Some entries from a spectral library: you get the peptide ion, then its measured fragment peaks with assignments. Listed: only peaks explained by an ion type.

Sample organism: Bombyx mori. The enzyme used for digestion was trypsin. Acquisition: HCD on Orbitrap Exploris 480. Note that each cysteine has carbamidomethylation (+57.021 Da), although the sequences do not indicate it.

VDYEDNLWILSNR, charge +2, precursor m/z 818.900
```
(159.092 10) [immonium W]
(173.129 8) [int. LS-28]
(175.120 26) [y1]
(187.109 15) [a2]
(201.125 7) [int. LS]
(215.103 30) [b2]
(228.136 9) [int. NL]
(251.102 16) [int. DY-28]
(265.120 14) [int. YE-28]
(279.101 8) [int. DY]
(289.164 10) [y2]
(293.113 15) [int. YE]
(300.173 7) [int. LW]
(343.161 9) [int. DNL]
(359.169 8) [y3-17]
(360.157 9) [b3-18]
(376.195 46) [y3]
(378.167 7) [b3]
(408.139 16) [int. DYE]
(489.280 67) [y4]
(602.367 59) [y5]
(719.259 8) [b6-17]
(771.412 10) [y6-17]
(788.445 100) [y6]
(832.338 11) [b7-17]
(849.374 10) [b7]
(901.529 33) [y7]
(1015.571 35) [y8]
(1113.571 7) [y9-17]
(1130.603 61) [y9]
(1242.611 8) [y10-17]
(1259.639 33) [y10]
(1422.715 14) [y11]
(1537.729 11) [y12]
```
ID confidence: very high

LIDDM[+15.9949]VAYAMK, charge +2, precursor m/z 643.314
```
(136.076 42) [immonium Y]
(147.113 44) [y1]
(199.181 100) [a2]
(227.176 15) [b2]
(278.153 10) [y2]
(349.194 15) [y3]
(378.098 13) [int. DDM[+15.9949]]
(512.258 18) [y4]
(583.293 20) [y5]
(682.357 14) [y6]
(880.426 11) [y8-64]
(995.452 45) [y9-64]
(1059.452 33) [y9]
```
ID confidence: very high

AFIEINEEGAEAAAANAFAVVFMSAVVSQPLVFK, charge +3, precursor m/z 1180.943
```
(243.134 14) [int. IE]
(257.125 10) [int. AAN]
(294.182 83) [y2]
(310.214 21) [int. PLV]
(332.198 22) [b3]
(393.252 27) [y3]
(433.247 9) [a4]
(461.241 48) [b4]
(574.326 25) [b5]
(603.389 100) [y5]
(688.364 12) [b6]
(714.426 24) [y6-17]
(731.452 16) [y6]
(800.383 12) [b7-17]
(817.412 22) [b7]
(818.482 54) [y7]
(917.552 44) [y8]
(946.455 33) [b8]
(1016.624 36) [y9]
(1074.513 14) [b10]
(1087.658 26) [y10]
(1174.693 37) [y11]
(1203.564 14) [b11]
(1274.600 14) [b12]
(1305.730 24) [y12]
(1345.645 15) [b13]
(1416.662 12) [b14]
(1452.796 32) [y13]
(1487.721 9) [b15]
(1551.884 16) [y14]
(1672.792 9) [b17]
```
ID confidence: very high